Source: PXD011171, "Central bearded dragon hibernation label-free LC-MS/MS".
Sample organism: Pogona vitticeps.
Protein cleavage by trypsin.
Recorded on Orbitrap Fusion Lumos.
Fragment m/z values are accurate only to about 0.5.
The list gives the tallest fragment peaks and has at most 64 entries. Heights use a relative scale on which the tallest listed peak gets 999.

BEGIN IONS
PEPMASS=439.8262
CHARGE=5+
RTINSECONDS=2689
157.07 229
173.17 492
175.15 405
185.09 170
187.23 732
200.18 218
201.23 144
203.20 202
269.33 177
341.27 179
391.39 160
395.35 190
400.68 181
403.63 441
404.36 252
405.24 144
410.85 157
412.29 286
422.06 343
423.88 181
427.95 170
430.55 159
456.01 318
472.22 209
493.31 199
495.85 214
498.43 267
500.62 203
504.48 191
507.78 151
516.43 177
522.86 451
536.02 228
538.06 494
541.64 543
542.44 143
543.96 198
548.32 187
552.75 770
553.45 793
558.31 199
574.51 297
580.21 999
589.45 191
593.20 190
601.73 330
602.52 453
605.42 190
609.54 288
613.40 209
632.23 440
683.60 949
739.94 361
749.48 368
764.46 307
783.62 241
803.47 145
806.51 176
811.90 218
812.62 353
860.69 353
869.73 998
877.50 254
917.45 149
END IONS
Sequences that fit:
#1 TTVGVDGSLYKMHPQYSRR (prob. 0.99)
Modifications: none; Mass error: -0.3 ppm; Bonds covered: 11 of 18; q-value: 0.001; Protein match: hexokinase (LOC110086784, A0A6J0UWE8); Neutral mass: 2194.095 Da; Residues the ladder does not order: G4-V5, M12-H13, P14-R18
Fragment annotation:
mz,ion
157.07,y1-18
175.15,y1
185.09,b2-18
203.20,b2
341.27,b4-18
456.01,y10^3+
522.86,y12^3+
538.06,y8^2+
541.64,y13^3+
580.21,y14^3+
601.73,y9^2+
632.23,y16^3+
683.60,y10^2+
739.94,y11^2+
783.62,y12^2+
806.51,y6
811.90,y13^2+
869.73,y14^2+